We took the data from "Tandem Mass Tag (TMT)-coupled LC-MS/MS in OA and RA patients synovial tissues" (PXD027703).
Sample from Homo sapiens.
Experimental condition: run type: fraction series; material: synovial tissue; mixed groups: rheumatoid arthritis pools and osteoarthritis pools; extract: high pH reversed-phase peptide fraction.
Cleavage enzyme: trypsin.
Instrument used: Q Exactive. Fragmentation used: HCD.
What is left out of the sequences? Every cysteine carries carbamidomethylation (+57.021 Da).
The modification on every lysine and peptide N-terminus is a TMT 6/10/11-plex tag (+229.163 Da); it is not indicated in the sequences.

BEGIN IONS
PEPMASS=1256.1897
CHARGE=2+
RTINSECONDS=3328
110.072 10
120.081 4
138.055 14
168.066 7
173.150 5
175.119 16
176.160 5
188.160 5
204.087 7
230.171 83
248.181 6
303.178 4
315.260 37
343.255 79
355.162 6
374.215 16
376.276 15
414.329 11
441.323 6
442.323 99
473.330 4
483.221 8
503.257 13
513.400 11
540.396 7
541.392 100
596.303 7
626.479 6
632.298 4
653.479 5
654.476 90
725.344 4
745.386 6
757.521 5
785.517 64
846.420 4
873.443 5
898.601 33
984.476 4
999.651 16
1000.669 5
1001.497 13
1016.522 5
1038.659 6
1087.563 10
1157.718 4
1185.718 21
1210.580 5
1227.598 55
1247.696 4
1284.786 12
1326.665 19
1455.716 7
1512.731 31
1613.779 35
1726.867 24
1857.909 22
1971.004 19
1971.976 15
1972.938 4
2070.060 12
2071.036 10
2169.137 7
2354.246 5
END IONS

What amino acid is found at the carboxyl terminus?
R (arginine).

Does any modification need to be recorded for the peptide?
No reportable modification.

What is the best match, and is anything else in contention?
1) IVVLMLTGEVPEQQLEEAQR	secure, 99%

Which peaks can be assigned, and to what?
175.119 y(1)+, 230.171 intact tag, 303.178 y(2)+, 315.260 a(1)+, 343.255 b(1)+, 355.162 internal PEQ, 374.215 y(3)+, 414.329 a(2)+, 442.323 b(2)+, 483.221 internal PEQQ, 503.257 y(4)+, 513.400 a(3)+, 541.392 b(3)+, 596.303 internal PEQQL, 626.479 a(4)+, 632.298 y(5)+, 654.476 b(4)+, 725.344 internal PEQQLE, 745.386 y(6)+, 757.521 a(5)+, 785.517 b(5)+, 873.443 y(7)+, 898.601 b(6)+, 984.476 y(8)-NH3+, 999.651 b(7)+, 1001.497 y(8)+, 1038.659 b(8)-H2O+, 1157.718 a(9)+, 1185.718 b(9)+, 1210.580 y(10)-NH3+, 1227.598 y(10)+, 1284.786 b(10)+, 1326.665 y(11)+, 1455.716 y(12)+, 1512.731 y(13)+, 1613.779 y(14)+, 1726.867 y(15)+, 1857.909 y(16)+, 1971.004 y(17)+, 2070.060 y(18)+, 2169.137 y(19)+

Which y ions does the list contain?
y1, y2, y3, y4, y5, y6, y7, y8, y10, y11, y12, y13, y14, y15, y16, y17, y18 and y19.

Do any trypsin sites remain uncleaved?
There are none.

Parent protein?
Collagen alpha-3(VI) chain (COL6A3, P12111), residues 2738 to 2757.